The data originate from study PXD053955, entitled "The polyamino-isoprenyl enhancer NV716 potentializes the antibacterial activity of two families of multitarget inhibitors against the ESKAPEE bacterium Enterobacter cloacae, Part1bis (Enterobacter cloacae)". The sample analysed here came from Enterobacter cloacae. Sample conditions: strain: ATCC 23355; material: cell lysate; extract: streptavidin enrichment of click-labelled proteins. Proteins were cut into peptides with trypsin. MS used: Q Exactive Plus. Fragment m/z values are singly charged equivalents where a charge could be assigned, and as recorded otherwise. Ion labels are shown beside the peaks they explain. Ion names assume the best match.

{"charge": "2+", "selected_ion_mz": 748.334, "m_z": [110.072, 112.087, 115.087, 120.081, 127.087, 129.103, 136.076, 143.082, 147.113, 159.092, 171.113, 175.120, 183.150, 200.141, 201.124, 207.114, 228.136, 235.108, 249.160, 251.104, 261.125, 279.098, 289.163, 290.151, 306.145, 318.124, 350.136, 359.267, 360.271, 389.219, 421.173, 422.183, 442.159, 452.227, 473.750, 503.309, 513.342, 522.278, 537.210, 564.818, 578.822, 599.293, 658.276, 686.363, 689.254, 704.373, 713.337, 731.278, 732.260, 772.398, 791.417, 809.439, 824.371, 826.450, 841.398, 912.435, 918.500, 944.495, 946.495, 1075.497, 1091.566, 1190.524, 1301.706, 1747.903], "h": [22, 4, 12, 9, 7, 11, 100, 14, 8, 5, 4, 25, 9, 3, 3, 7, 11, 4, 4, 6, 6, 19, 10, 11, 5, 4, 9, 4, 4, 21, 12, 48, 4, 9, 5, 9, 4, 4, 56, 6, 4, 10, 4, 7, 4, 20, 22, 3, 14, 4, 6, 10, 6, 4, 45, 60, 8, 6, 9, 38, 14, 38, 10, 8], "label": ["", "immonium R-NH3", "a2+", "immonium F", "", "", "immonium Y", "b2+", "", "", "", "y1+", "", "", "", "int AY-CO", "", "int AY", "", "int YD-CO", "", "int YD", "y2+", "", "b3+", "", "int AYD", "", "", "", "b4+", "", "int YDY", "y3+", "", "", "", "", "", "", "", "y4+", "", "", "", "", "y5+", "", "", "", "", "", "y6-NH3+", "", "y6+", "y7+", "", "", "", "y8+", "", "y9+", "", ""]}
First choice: AAYDYAQNFYNR (prob. 99%)
Modified residues: none | Chemical formula: C68H90N18O21 | Calculated monoisotopic mass: 1494.6528 Da | Matched intensity: 54% | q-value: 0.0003 | Observed mass: 1494.653 Da